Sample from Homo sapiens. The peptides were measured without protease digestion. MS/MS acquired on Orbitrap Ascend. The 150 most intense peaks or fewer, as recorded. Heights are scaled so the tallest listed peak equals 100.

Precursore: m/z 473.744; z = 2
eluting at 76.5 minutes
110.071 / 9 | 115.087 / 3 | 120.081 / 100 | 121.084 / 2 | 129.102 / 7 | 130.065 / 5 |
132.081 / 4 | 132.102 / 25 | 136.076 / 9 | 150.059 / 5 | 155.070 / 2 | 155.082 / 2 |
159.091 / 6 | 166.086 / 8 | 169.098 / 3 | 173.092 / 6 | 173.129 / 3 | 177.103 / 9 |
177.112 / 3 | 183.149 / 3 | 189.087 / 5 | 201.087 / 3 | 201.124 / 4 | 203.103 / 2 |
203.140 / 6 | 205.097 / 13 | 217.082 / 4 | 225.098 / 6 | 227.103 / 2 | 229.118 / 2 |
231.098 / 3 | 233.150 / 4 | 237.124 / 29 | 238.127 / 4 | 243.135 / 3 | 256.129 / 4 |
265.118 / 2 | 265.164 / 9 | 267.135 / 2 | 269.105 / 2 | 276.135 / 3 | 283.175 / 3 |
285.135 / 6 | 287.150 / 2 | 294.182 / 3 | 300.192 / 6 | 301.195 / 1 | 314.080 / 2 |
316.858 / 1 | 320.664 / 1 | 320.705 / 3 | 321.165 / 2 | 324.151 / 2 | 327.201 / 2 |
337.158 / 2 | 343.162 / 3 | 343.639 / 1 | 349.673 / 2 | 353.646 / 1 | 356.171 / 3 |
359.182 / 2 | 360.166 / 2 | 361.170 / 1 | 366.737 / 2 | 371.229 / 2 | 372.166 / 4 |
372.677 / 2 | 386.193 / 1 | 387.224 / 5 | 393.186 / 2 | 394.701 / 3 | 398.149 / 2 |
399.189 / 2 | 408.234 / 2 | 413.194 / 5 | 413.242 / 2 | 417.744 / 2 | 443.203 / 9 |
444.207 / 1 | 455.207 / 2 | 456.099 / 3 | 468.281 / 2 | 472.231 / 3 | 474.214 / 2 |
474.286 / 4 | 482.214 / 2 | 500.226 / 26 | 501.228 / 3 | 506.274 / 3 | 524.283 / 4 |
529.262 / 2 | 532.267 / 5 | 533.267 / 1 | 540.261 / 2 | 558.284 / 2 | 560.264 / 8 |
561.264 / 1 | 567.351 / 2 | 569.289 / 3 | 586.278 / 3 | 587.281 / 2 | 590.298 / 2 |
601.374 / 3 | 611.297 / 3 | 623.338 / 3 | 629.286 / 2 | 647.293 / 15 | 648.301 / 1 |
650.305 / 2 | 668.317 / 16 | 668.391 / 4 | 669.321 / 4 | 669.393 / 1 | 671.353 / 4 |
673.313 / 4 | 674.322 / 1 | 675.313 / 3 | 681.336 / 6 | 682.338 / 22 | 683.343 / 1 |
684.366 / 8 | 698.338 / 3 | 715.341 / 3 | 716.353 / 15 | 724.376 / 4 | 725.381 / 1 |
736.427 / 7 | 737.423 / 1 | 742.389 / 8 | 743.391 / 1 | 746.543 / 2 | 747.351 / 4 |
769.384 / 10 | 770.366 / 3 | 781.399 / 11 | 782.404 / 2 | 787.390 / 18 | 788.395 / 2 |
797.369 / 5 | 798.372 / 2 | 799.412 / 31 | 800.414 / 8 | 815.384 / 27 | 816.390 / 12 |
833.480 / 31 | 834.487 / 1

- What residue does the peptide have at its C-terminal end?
  L/I, that is, leucine or isoleucine.

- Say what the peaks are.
  imm H 110.071, imm F 120.081, imm F iso1 121.084, y1 132.102, internal-PA 169.098, a2 177.103, y2 203.140, b2 205.097, internal-HS 225.098, internal-SPA 256.129, b3 276.135, internal-FH 285.135, y3 300.192, y3 iso1 301.195, b6^2 324.151, internal-AFH 356.171, internal-FHS 372.166, b7^2 372.677, y4 387.224, internal-HSPA 393.186, b8-H2O^2 399.189, internal-GAFH 413.194, internal-AFHS 443.203, internal-AFHS iso1 444.207, y5-H2O 506.274, y5 524.283, a5 532.267, a5 iso1 533.267, b5 560.264, b5 iso1 561.264, b6-H2O 629.286, b6 647.293, b6 iso1 648.301, y6 671.353, y7-H2O 724.376, y7-H2O iso1 725.381, y7 742.389, y7 iso1 743.391, y8-H2O 781.399, y8-H2O iso1 782.404, a8 787.390, a8 iso1 788.395, b8-H2O 797.369, b8-H2O iso1 798.372, y8 799.412, y8 iso1 800.414, b8 815.384, b8 iso1 816.390

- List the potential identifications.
  FGAFHSPAL - high, 99%

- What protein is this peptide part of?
  EH domain-containing protein 2 (EHD2, Q9NZN4), residues 42 to 50.

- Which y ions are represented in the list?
  y1, y2, y3, y4, y5, y6, y7 and y8.

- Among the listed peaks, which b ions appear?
  b2, b3, b5, b6, b7 and b8.